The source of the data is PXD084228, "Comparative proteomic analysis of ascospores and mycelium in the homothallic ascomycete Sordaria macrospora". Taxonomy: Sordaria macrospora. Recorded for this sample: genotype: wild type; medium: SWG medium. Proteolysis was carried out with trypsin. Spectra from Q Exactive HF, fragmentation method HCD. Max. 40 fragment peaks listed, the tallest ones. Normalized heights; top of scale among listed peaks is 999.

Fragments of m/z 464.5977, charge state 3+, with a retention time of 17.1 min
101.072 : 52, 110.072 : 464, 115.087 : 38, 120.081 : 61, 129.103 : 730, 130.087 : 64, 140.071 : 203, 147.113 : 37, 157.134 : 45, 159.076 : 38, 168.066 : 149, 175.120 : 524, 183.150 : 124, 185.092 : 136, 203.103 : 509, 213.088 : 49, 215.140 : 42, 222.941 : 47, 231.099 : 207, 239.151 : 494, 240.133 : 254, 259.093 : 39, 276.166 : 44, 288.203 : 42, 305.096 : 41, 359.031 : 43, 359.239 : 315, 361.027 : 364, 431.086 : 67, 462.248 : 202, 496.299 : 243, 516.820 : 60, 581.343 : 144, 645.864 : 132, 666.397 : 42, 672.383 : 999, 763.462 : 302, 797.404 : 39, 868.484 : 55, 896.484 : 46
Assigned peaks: 175.12 is y1 +R; 288.20 is y2 +I; 359.24 is y3 +A; 496.30 is y4 +H; 666.40 is y6 +AV; 763.46 is y7 +P; 516.82 is y9++ +IR; 581.34 is y10++ +E; 645.86 is y11++ +E; 231.10 is b2 +TE; 797.40 is b7; 896.48 is b8 +V; 213.09 is b2-H2O; 203.10 is a2; 868.48 is a8; 259.09 is internal EE; 110.07 is immonium H
Potential peptides: {"TEEIRPAVHAIR": "99%"}
Precursor mass error: +2.3 ppm; Source protein: Phosphomevalonate kinase (SMACR_03756, A0A8S8ZFP9); Residues: 339-350; Protein's organism: Sordaria macrospora; Observed mass: 1390.771 Da; Residues whose order the peaks leave open: I4-R5